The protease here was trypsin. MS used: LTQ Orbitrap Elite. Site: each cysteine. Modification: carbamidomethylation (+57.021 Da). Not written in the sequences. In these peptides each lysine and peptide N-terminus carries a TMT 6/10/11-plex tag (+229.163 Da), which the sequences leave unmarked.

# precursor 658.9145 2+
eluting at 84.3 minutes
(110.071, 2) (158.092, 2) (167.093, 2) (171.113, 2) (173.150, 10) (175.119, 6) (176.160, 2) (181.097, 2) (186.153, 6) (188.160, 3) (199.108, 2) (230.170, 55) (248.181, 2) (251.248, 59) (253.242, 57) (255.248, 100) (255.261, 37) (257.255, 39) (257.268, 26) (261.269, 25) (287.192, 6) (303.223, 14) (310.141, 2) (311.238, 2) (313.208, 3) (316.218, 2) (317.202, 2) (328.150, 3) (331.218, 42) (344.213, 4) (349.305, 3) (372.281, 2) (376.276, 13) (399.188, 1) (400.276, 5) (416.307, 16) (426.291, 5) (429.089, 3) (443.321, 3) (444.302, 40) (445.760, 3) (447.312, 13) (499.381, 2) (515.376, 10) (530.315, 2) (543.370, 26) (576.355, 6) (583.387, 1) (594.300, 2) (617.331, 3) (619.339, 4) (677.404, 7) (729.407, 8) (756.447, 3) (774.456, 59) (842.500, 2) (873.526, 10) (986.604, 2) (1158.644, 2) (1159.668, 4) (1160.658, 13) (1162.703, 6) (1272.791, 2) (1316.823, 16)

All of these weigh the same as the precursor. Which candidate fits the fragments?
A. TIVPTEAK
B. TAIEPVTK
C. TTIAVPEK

A = TIVPTEAK. Matched b and y fragment ions: 10 for A, 3 for B and 3 for C.

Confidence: confident, 99%
Fragment assignments: 230.170 [tag ion], 303.223 [a1], 310.141 [int. PTE-H2O], 328.150 [int. PTE], 331.218 [b1], 376.276 [y1], 399.188 [int. PTEA], 416.307 [a2], 426.291 [b2-H2O], 444.302 [b2], 447.312 [y2], 515.376 [a3], 543.370 [b3], 576.355 [y3], 677.404 [y4], 756.447 [y5-H2O], 774.456 [y5], 873.526 [y6], 986.604 [y7], 1316.823 [precursor]